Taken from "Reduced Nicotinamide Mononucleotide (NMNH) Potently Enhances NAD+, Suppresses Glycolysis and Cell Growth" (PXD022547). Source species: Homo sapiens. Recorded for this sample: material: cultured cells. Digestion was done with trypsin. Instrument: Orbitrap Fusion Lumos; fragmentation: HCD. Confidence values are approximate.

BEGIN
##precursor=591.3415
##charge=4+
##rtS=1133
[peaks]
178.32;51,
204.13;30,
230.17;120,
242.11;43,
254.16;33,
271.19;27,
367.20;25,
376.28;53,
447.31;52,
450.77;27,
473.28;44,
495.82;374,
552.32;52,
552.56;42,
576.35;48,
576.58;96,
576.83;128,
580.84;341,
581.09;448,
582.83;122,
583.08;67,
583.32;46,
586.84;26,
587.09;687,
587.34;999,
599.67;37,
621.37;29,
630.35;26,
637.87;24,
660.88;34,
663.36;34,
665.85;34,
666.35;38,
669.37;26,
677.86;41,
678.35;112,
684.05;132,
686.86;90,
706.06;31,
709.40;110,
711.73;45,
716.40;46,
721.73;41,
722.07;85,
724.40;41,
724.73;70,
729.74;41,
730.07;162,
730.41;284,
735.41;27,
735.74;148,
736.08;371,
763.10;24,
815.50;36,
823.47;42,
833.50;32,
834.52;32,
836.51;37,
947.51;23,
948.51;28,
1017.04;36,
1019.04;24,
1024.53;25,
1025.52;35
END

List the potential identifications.
RRPRPPNAPSQDGK(tmt)EAK(tmt)
ID confidence: 99%

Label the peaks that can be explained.
m/z 230.17: cleaved tag
m/z 254.16: b6^3
m/z 376.28: y1
m/z 447.31: y2
m/z 473.28: b8^2
m/z 495.82: y5^2
m/z 552.32: y16^4
m/z 552.56: y16^4 13C
m/z 586.84: prec-H2O^4
m/z 587.09: prec-NH3^4
m/z 587.34: prec-NH3^4 13C
m/z 599.67: y13^3
m/z 660.88: y8^2
m/z 677.86: b12-H2O^2
m/z 678.35: b12-NH3^2
m/z 684.05: y15^3
m/z 686.86: b12^2
m/z 709.40: y9^2
m/z 736.08: y16^3